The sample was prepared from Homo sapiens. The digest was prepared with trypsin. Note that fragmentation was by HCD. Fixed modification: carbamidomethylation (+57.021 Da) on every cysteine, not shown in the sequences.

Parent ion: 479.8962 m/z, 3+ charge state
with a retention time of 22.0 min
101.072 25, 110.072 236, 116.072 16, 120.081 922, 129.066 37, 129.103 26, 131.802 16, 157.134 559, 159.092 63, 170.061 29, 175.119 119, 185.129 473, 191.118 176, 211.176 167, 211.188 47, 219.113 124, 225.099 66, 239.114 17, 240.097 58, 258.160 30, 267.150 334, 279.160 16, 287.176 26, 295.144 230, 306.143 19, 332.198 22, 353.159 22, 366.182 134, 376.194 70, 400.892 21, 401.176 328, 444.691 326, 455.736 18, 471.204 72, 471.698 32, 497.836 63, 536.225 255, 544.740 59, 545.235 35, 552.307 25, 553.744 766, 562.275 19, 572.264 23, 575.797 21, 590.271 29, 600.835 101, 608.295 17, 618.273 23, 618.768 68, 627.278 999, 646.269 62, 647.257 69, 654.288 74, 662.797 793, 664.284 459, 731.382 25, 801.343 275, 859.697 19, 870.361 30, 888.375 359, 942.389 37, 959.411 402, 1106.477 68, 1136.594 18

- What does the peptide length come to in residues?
  A total of 12 residues.

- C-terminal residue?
  Arginine, i.e. R.

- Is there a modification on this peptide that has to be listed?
  Negative.

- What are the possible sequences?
  IAFFASHQCSNR, probability 0.99

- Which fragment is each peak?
  627.28 is y10²⁺ | 120.08 is imm F | 662.80 is y11²⁺ | 553.74 is y9²⁺ | 157.13 is a2 | 185.13 is b2 | 664.28 is y5 | 959.41 is y8 | 888.38 is y7 | 267.15 is int. FF-CO | 401.18 is y6²⁺ | 444.69 is y7²⁺ | 801.34 is y6 | 536.23 is y4 | 110.07 is imm H | 295.14 is int. FF | 191.12 is int. AF-CO | 366.18 is int. AFF | 219.11 is int. AF | 175.12 is y1 | 654.29 is y11-NH3²⁺ | 471.20 is y8-H2O²⁺ | 376.19 is y3 | 647.26 is y5-NH3 | 618.77 is y10-NH3²⁺ | 1106.48 is y9 | 225.10 is int. SH | 646.27 is y5-H2O | 544.74 is y9-H2O²⁺ | 942.39 is y8-NH3 | 545.24 is y9-NH3²⁺ | 471.70 is y8-NH3²⁺ | 870.36 is y7-H2O | 101.07 is imm Q | 618.27 is y10-H2O²⁺ | 353.16 is int. SHQ | 332.20 is b3 | 306.14 is int. FAS

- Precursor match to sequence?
  With a calculated m/z of 479.8946, the error comes to +3.4 ppm.

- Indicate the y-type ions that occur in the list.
  y1, y3, y4, y5, y6, y7, y8, y9, y10 and y11.

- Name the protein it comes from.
  F-box only protein 34 (FBXO34, Q9NWN3), residues 120 to 131.